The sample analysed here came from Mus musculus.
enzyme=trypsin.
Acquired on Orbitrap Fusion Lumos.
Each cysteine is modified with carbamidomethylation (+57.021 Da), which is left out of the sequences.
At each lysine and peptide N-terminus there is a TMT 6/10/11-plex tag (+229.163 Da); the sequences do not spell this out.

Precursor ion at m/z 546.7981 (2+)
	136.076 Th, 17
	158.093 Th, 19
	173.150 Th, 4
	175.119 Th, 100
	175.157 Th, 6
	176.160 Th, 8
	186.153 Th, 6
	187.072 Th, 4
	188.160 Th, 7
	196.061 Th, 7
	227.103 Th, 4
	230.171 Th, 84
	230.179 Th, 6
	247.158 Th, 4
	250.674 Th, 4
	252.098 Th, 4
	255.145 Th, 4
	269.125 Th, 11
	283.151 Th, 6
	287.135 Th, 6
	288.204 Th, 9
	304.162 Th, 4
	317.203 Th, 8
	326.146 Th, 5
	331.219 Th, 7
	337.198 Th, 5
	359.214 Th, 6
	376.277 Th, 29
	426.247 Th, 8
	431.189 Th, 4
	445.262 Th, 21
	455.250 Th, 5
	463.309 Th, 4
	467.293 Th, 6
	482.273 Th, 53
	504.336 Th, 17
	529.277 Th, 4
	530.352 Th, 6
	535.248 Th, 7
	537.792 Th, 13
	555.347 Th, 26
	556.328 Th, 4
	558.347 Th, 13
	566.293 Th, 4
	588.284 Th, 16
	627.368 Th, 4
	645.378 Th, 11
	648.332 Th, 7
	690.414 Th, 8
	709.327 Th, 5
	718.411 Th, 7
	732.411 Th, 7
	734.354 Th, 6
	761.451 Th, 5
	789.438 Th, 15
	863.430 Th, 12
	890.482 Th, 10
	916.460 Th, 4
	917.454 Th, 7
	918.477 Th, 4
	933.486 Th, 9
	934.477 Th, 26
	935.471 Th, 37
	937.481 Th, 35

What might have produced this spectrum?
SQLSSGER
Conf.: confident
Runners-up: none found

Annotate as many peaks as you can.
158.09 y1-17, 175.12 y1, 230.17 whole tag, 287.14 y2-17, 304.16 y2, 317.20 b1, 431.19 y4-17, 445.26 b2, 530.35 a3, 535.25 y5, 537.79 precursor-18^2+, 558.35 b3, 627.37 b4-18, 645.38 b4, 648.33 y6, 732.41 b5, 789.44 b6, 890.48 a7, 918.48 b7

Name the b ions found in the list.
b1, b2, b3, b4, b5, b6 and b7.

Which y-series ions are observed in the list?
y1, y2, y5 and y6.

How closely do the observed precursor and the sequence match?
The mass error is +3.9 ppm, as the calculated m/z is 546.7960.

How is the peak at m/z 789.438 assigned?
The peak at m/z 789.438 comes from b6, that is, the first 6 residues (SQLSSG), charge 1+.